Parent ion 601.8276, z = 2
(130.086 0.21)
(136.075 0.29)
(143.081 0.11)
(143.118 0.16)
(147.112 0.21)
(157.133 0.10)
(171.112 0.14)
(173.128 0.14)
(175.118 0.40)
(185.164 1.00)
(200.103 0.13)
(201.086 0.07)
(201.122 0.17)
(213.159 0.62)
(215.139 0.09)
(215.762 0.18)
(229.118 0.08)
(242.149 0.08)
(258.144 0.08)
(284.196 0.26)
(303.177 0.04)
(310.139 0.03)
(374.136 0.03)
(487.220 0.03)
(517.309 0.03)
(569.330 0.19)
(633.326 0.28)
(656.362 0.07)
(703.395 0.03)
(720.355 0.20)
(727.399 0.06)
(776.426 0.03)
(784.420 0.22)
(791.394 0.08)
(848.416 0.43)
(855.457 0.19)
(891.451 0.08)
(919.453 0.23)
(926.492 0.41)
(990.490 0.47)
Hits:
1. LVAAGASPM[+15.9949]EIK, very high, 99%
PTMs: oxidation on M9 | Elemental formula: C52H91N13O17S | Calculated monoisotopic mass: 1201.6377 Da | Precursor error: +2.5 ppm | Intensity explained: 76% | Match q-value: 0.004
Fragment ions:
y1: 147.112
y5: 633.326
y6: 720.355
y7: 791.394
y8: 848.416
y9: 919.453
y10: 990.490
b2: 213.159
b3: 284.196
y1-NH3: 130.086
y5-CH4SO: 569.330
y6-CH4SO: 656.362
y7-CH4SO: 727.399
y8-CH4SO: 784.420
y9-CH4SO: 855.457
y10-CH4SO: 926.492
a2: 185.164
int AA: 143.081
int VA-CO: 143.118
int VA: 171.112
int AAG: 200.103
int VAA: 242.149
int PM[+15.9949]E: 374.136
int PM[+15.9949]EI: 487.220

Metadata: Proteins were cut into peptides with trypsin. Source instrument: Q Exactive.